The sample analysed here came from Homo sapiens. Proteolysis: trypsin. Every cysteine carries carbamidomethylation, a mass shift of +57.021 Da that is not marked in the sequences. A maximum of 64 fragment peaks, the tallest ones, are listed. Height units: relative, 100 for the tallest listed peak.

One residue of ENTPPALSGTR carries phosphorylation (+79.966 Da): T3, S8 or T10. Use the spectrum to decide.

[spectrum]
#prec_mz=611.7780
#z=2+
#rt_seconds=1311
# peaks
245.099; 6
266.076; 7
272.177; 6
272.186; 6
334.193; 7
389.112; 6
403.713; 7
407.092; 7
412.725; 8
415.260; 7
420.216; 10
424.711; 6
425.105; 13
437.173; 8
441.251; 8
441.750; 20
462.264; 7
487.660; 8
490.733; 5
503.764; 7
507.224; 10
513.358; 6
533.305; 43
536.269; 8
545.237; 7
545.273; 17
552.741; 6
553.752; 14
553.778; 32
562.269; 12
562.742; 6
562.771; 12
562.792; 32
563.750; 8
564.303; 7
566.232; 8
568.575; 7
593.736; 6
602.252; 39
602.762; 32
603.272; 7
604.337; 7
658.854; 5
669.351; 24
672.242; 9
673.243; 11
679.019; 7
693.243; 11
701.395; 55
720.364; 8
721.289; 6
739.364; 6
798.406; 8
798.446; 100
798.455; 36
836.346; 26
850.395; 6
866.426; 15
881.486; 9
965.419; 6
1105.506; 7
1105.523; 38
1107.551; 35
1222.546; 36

The evidence from y5 at 533.305, y7 at 701.395 and y8 at 798.446 fits T3 and not S8. The assignment to T3 agrees with y5 at 533.305, y7 at 701.395 and y8 at 798.446, while the assignment to T10 does not. The modified site is T3, giving ENT[Phospho]PPALSGTR.

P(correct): 99%
Fragment assignments:
798.45,y8
701.40,y7
533.31,y5
1222.55,prec
562.79,prec-H3PO4++
602.76,prec-H2O++
425.11,b3
420.22,y4
881.49,y9-H3PO4
672.24,b6-H2O
441.25,y9-H3PO4++
603.27,prec-NH3++
604.34,y6
407.09,b3-H2O